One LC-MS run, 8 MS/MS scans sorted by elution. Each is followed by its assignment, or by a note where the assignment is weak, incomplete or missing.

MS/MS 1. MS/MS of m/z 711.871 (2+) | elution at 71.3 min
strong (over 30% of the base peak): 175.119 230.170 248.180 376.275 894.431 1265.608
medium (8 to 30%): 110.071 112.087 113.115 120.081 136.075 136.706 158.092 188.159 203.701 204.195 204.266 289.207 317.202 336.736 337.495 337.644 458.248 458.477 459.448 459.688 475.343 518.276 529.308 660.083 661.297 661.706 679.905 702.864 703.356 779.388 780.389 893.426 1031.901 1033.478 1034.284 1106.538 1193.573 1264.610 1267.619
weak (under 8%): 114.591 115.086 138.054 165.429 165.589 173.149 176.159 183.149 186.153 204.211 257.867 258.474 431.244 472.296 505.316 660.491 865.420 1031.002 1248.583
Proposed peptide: (+229.16)-SNSFNNPLGSR via the M+1 peak
Estimated probability: 99%
PTMs: a TMT 6/10/11-plex tag on the N-terminus | Intensity explained: 34% | Order taken from the database: F4-N5, P7-S10
Annotation:
230.170 whole tag
175.119 y1
894.431 b6 13C
893.426 b6
780.389 b5 13C
120.081 F immonium
779.388 b5
529.308 y5
317.202 b1
158.092 y1-NH3
112.087 R-NH3 immonium
289.207 a1
518.276 b3
431.244 b2

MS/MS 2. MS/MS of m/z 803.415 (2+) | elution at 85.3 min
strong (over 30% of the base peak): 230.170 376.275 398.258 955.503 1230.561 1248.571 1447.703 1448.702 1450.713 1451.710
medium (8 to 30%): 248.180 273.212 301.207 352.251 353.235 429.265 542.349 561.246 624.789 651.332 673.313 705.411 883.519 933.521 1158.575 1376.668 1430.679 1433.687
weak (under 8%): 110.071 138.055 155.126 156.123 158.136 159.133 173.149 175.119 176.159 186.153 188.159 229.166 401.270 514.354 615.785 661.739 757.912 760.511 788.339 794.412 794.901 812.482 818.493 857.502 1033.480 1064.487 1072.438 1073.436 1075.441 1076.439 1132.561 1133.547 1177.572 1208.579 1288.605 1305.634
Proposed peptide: (+229.16)-AQLYIDC(+57.02)DK(+229.16), carrying a sodium ion in place of a proton (+21.982 Da) at an undetermined site
Estimated probability: 90%
Annotation:
230.170 whole tag
376.275 y1
955.503 b6
1230.561 b8
301.207 b1
429.265 b2
651.332 y3
542.349 b3
273.212 a1
705.411 b4
794.412 prec-H2O++
1177.572 y7
1064.487 y6
401.270 a2
794.901 prec-NH3++
1305.634 y8
818.493 b5
514.354 a3
788.339 y4
1288.605 y8-NH3

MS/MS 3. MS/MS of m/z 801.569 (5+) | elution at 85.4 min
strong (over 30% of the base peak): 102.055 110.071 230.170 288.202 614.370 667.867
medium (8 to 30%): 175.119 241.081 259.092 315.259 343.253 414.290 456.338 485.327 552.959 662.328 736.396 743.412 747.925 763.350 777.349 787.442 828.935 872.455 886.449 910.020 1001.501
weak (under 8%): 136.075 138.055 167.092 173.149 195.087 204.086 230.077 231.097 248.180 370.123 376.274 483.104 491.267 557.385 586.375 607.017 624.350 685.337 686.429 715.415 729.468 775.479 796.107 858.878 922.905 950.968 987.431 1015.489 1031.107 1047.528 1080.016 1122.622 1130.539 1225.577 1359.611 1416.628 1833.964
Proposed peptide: (+229.16)-IAAEEEEENDGHYQEEEDGGAHSLK(+229.16)DVC(+57.02)DLR via the M+1 peak
Estimated probability: 99%
PTMs: a TMT 6/10/11-plex tag on the N-terminus, a TMT 6/10/11-plex tag on K25 and carbamidomethylation on C28 | Intensity explained: 82% | Order taken from the database: N9-D10, G19-A21, L24-K25, V27-D29
Annotation:
288.202 y2
110.071 H immonium
102.055 E immonium
230.170 whole tag
667.867 y9++
614.370 b4
343.253 b1
743.412 b5
485.327 b3
872.455 b6
828.935 y13++
414.290 b2
175.119 y1
241.081 internal EE-H2O
736.396 y10++
662.328 y5
777.349 y6
315.259 a1
259.092 internal EE
1001.501 b7
886.449 y14++
552.959 y13+++
136.075 Y immonium
1416.628 b11
624.350 y8++
1130.539 b8
491.267 y10+++
987.431 b15++
195.087 internal GH
1359.611 b10
922.905 b14++
1225.577 y19++
950.968 y15++
1015.489 y16++
230.077 internal ND
167.092 internal GH-CO
1080.016 y17++
231.097 internal EE-CO
586.375 a4
715.415 a5
858.878 b13++

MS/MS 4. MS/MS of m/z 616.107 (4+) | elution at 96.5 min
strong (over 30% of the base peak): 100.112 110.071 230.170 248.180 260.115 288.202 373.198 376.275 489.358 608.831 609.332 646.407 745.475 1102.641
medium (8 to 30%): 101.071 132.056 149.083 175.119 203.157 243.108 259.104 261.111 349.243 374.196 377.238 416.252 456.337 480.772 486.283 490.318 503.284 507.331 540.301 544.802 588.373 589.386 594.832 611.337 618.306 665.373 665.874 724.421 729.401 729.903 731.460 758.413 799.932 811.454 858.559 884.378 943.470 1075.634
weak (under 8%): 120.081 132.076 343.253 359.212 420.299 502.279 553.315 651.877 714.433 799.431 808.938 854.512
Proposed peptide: (+229.16)-EK(+229.16)DEQQLQGTINQLK(+229.16) via the M+2 peak
Estimated probability: 98%
PTMs: a TMT 6/10/11-plex tag on the N-terminus, a TMT 6/10/11-plex tag on K2 and a TMT 6/10/11-plex tag on K15 | Intensity explained: 39% | Order taken from the database: K2-D3, G9-I11, N12-Q13
Annotation:
376.275 y1
230.170 whole tag
609.332 b6++ 13C
608.831 b6++
489.358 y2
665.874 b7++ 13C
544.802 b5++
665.373 b7++
101.071 Q immonium
729.903 b8++ 13C
416.252 b3++
731.460 y4
799.932 b10-H2O++ 13C
480.772 b4++
729.401 b8++
799.431 b10-H2O++
359.212 b1
714.433 y4-NH3

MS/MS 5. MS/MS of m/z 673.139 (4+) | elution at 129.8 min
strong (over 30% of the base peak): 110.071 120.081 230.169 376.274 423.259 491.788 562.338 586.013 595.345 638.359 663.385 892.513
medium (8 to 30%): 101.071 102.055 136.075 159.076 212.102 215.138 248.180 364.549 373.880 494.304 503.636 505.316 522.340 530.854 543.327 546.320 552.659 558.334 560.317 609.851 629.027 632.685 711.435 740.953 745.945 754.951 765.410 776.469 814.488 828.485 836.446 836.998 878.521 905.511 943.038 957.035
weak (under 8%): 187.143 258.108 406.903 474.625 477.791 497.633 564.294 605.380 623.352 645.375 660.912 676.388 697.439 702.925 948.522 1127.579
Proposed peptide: (+229.16)-RFGLK(+229.16)PYTSFQELTGEK(+229.16) via the M+1 peak
Estimated probability: 99%
PTMs: a TMT 6/10/11-plex tag on the N-terminus, a TMT 6/10/11-plex tag on K5 and a TMT 6/10/11-plex tag on K17 | Intensity explained: 63% | Order taken from the database: R1-K5, P6-Y7
Annotation:
562.338 y3
663.385 y4
230.169 whole tag
376.274 y1
595.345 b11+++
120.081 F immonium
638.359 b12+++
892.513 b11++
957.035 b12++
754.951 b9++
505.316 y2
101.071 Q immonium
828.485 b10++
102.055 E immonium
776.469 y5
530.854 b5++
503.636 b9+++
136.075 Y immonium
552.659 b10+++
522.340 b5-NH3++
745.945 b9-H2O++
159.076 internal TG
711.435 b8++
215.138 internal LT
905.511 y6
187.143 internal LT-CO
258.108 internal QE
660.912 b7++
702.925 b8-NH3++
645.375 y4-H2O
948.522 b12-NH3++
474.625 b8+++

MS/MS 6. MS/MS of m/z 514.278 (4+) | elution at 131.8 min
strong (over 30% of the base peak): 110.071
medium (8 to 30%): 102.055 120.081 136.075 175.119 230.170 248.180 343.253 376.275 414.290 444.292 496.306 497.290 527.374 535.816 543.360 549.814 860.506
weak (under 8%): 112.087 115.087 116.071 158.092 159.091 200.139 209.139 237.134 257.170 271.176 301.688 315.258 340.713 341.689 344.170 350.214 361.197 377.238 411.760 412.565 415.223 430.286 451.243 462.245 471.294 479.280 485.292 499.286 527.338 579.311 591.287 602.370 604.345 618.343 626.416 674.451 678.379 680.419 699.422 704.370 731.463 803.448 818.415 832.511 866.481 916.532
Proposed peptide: not identified

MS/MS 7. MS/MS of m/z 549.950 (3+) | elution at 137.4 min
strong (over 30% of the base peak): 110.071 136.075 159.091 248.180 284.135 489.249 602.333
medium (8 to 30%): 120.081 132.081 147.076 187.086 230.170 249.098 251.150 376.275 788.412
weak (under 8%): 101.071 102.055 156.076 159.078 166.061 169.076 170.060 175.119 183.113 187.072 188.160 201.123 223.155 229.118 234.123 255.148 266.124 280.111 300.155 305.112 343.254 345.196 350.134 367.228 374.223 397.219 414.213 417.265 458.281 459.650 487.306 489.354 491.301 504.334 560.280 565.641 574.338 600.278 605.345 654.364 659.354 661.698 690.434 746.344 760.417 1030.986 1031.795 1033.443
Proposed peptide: (+229.16)-SGDIWLDAYLHQ via the M+1 peak
Estimated probability: 99%
PTMs: a TMT 6/10/11-plex tag on the N-terminus | Intensity explained: 71% | Order taken from the database: S1-G2, D7-A8
Annotation:
489.249 b3
159.091 W immonium
110.071 H immonium
602.333 b4
284.135 y2
136.075 Y immonium
230.170 whole tag
251.150 internal LH
147.076 y1
788.412 b5
350.134 internal DAY
760.417 a5
574.338 a4
229.118 internal DI
266.124 y2-H2O
397.219 y3
300.155 internal LDA
223.155 internal LH-CO
746.344 y6
201.123 internal DI-CO
414.213 internal YLH
159.078 internal DA-CO
101.071 Q immonium
560.280 y4
187.072 internal DA
374.223 b2

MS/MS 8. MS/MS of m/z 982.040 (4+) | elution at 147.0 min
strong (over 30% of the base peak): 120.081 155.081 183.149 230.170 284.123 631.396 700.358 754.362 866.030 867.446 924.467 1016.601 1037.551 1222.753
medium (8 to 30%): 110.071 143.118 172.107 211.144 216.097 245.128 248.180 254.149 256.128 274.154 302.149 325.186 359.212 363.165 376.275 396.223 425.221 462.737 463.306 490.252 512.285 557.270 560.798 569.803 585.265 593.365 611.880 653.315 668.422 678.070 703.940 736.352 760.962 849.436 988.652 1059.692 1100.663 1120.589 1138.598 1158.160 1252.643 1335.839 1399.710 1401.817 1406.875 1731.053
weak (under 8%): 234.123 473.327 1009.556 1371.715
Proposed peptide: (+229.16)-EMYTLGITNFPIPGEPGFPLNAIYAK(+229.16)PASK(+229.16) via the M+1 peak
Estimated probability: 99%
PTMs: a TMT 6/10/11-plex tag on the N-terminus, a TMT 6/10/11-plex tag on K26 and a TMT 6/10/11-plex tag on K30 | Intensity explained: 85% | Order taken from the database: P11-I12, P13-E15, P16-F18, P19-L20, P27-A28
Annotation:
924.467 b6
631.396 y4
284.123 internal PGE
866.030 y12++
155.081 internal PG
120.081 F immonium
230.170 whole tag
1016.601 y15++
754.362 b4
867.446 b5
183.149 internal PI-CO
1037.551 b7
1222.753 y7
1158.160 y18++
653.315 b3
1252.643 b9
302.149 internal PGF
585.265 internal PGEPGF
1399.710 b10
376.275 y1
611.880 y7++
1059.692 y6
216.097 internal TN
396.223 internal PLNA
211.144 internal PI
760.962 y10++
988.652 y5
325.186 internal PLN
490.252 b2
1138.598 b8
256.128 internal PAS
1731.053 y12
736.352 b4-H2O
463.306 y2
359.212 b1
668.422 y8++
1335.839 y8
703.940 y9++
678.070 y15+++
245.128 internal FP
849.436 b5-H2O
363.165 internal TNF
1120.589 b8-H2O
1406.875 y9
512.285 internal PGFPL
1009.556 a7
1371.715 a10

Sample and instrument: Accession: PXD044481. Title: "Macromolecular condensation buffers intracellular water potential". Sample: Mus musculus. The digest was prepared with trypsin. Setup: Q Exactive, HCD.